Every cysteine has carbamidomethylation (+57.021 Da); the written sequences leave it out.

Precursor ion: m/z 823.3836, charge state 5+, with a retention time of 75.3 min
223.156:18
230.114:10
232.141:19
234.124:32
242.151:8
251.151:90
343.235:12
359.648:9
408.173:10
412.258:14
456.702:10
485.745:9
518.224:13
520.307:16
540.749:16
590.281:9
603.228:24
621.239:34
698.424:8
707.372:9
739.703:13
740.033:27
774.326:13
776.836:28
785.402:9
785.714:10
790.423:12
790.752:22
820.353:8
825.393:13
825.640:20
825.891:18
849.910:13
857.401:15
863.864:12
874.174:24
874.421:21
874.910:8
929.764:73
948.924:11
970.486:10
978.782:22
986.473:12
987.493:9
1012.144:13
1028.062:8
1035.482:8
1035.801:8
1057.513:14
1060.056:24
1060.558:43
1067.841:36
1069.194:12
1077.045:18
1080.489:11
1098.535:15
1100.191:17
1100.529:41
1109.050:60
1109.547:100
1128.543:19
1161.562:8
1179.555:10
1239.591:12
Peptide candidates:
1. ERS(+79.97)PAPPPPAVFPAARPEPGDGLSSPAGGSYETGDRDDGR	90%
Modifications: phosphorylation on S3 | Theoretical neutral mass: 4111.8661 Da | Bond coverage: 13 of 39 | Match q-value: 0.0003 | Source protein: Myocyte-specific enhancer factor 2D (MEF2D, Q14814) | Residues: 448-487 | Precursor neutral mass: 4111.882 Da
Annotation:
223.156:18 "?"
230.114:10 "?"
232.141:19 "y(2)"
234.124:32 "?"
242.151:8 "?"
251.151:90 "?"
343.235:12 "?"
359.648:9 "b(6)^2"
408.173:10 "b(7)^2"
412.258:14 "?"
456.702:10 "b(8)^2"
485.745:9 "?"
518.224:13 "y(15)^3"
520.307:16 "?"
540.749:16 "b(10)^2"
590.281:9 "b(11)^2"
603.228:24 "b(5)-H2O"
621.239:34 "b(5)"
698.424:8 "?"
707.372:9 "?"
739.703:13 "?"
740.033:27 "?"
774.326:13 "?"
776.836:28 "y(15)^2"
785.402:9 "?"
785.714:10 "?"
790.423:12 "?"
790.752:22 "?"
820.353:8 "y(16)^2"
825.393:13 "b(24)^3"
825.640:20 "?"
825.891:18 "?"
849.910:13 "?"
857.401:15 "?"
863.864:12 "y(17)^2"
874.174:24 "?"
874.421:21 "?"
874.910:8 "?"
929.764:73 "y(28)^3"
948.924:11 "y(19)^2"
970.486:10 "?"
978.782:22 "y(29)^3"
986.473:12 "?"
987.493:9 "?"
1012.144:13 "?"
1028.062:8 "?"
1035.482:8 "y(31)^3"
1035.801:8 "?"
1057.513:14 "?"
1060.056:24 "b(21)-H3PO4^2"
1060.558:43 "b(21)-H3PO4^2 13C"
1067.841:36 "y(32)^3"
1069.194:12 "?"
1077.045:18 "?"
1080.489:11 "b(10)"
1098.535:15 "?"
1100.191:17 "y(33)^3"
1100.529:41 "b(21)-NH3^2"
1109.050:60 "?"
1109.547:100 "?"
1128.543:19 "b(22)-H2O^2"
1161.562:8 "b(11)-H2O"
1179.555:10 "b(11)"
1239.591:12 "?"

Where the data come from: The sample was taken from Homo sapiens. Recorded for this sample: strain: Jurkat (CD22BBz CAR clone) co-incubated with NALM6; material: cells; time: 15 min co-incubation; extract: phosphopeptides (TiO2 and Fe-NTA enrichment); fraction: high pH fraction 11. Protease: trypsin. Setup: Q Exactive HF-X, HCD.